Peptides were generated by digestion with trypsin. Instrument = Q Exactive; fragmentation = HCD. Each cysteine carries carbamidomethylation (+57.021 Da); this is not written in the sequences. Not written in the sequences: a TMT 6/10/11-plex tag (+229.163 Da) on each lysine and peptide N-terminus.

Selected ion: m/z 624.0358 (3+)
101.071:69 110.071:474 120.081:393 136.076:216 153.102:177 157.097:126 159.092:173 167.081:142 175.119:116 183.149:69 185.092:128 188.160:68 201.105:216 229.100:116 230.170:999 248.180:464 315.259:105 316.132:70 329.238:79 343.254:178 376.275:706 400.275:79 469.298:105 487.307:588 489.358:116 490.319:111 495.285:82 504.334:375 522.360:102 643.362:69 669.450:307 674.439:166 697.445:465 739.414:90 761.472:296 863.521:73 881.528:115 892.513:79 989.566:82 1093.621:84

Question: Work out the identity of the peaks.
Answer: 101.07 [immonium Q], 157.10 [int(SP-CO)], 167.08 [int(SP-H2O)], 185.09 [int(SP)], 201.11 [int(PM-CO)], 229.10 [int(PM)], 230.17 [intact tag], 315.26 [a1], 316.13 [int(SPM)], 343.25 [b1], 376.28 [y1], 400.28 [b2], 469.30 [b3-H2O], 487.31 [b3], 495.29 [y7(2+)], 504.33 [y2], 669.45 [a5], 674.44 [y4], 697.45 [b5], 761.47 [y5], 863.52 [b7-H2O], 881.53 [b7], 892.51 [y6], 989.57 [y7]

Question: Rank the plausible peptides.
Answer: LGSPIPSPMSGLQK
Estimated probability: 0.99
Other contenders: nothing close

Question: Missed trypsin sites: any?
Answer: None present.

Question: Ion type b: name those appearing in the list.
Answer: b1, b2, b3, b5 and b7.

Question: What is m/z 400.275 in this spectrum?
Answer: m/z 400.275 is b2: the first 2 residues (LG), charge 1+.